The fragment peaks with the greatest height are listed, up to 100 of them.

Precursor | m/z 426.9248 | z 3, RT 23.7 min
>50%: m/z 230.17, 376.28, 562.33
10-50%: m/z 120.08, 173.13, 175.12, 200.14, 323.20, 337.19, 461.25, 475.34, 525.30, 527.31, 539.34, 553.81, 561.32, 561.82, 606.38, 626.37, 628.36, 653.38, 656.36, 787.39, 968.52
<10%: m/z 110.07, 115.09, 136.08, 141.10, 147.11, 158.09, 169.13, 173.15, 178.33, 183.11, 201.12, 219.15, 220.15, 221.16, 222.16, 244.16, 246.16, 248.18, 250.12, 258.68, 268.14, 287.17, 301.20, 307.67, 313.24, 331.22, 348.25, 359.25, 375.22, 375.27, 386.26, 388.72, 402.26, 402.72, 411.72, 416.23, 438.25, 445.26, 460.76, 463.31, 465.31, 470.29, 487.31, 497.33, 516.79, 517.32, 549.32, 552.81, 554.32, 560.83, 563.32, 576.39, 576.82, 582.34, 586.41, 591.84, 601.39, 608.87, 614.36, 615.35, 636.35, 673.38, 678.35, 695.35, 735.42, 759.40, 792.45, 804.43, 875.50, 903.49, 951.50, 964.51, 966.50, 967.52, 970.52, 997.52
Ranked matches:
1. (+229.16)-TRGEMVK(+229.16) - high, 99%
Intensity explained: 36%; Species: Homo sapiens; Neutral mass: 1277.753 Da; Order taken from the database: none
What each peak is: y1 at 376.28, cleaved tag at 230.17, y2 at 475.34, b4-NH3 at 656.36, b4++ at 337.19, b5-NH3 at 787.39, b3-NH3 at 527.31, y3 at 606.38, a6 at 875.50, y5 at 792.45, b5++ at 402.72, b2++ at 244.16, b6 at 903.49, b5 at 804.43, b4 at 673.38, b2-NH3 at 470.29, b2 at 487.31, y1-NH3 at 359.25, b1 at 331.22, y4 at 735.42

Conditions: The material is from Homo sapiens. Sample details: material: cultured cells. Digestion protease: trypsin. Instrument: Orbitrap Fusion Lumos, HCD.